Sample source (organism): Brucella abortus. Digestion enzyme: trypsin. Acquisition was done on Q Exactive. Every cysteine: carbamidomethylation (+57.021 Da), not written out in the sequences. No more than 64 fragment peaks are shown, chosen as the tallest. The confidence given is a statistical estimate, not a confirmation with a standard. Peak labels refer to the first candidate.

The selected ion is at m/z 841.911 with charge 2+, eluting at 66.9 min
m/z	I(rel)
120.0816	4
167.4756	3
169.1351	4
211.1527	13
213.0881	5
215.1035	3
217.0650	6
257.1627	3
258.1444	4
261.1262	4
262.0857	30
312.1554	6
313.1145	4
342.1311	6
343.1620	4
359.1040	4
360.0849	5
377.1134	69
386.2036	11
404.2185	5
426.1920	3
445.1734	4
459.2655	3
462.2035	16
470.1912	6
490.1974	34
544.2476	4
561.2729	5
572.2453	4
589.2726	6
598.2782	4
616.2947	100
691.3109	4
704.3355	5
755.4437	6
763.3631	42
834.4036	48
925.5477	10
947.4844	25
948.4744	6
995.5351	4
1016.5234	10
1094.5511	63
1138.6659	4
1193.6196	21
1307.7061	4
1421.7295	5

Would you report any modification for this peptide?
Yes, it has oxidation on M1.

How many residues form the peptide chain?
14 amino acid residues.

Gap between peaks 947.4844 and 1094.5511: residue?
The observed gap, 147.0667, agrees with the residue mass of phenylalanine (F), 147.0684.

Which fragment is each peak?
y3	404.2185
y5	616.2947
y6	763.3631
y7	834.4036
y8	947.4844
y9	1094.5511
y10	1193.6196
y12	1421.7295
b2	262.0857
b3	377.1134
b4	490.1974
b5	589.2726
y2-18	257.1627
y2-17	258.1444
y3-18	386.2036
y5-18	598.2782
b3-64	313.1145
b3-18	359.1040
b3-17	360.0849
b5-17	572.2453
a4	462.2035
a5	561.2729
internal PD	213.0881
internal PDE	342.1311
internal NDL	343.1620
internal PDEQ	470.1912
immonium F	120.0816

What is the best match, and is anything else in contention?
M(ox)NDLVFIAFPDEQK
Match confidence: confident
Other possibilities: n/a

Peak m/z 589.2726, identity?
It is b5 at m/z 589.2726: the first 5 residues (MNDLV), charge 1+.

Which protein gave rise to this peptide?
DUF1269 domain-containing protein (BruAb2_0845, Q577E7), residues 1 to 14.

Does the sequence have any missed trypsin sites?
No, none.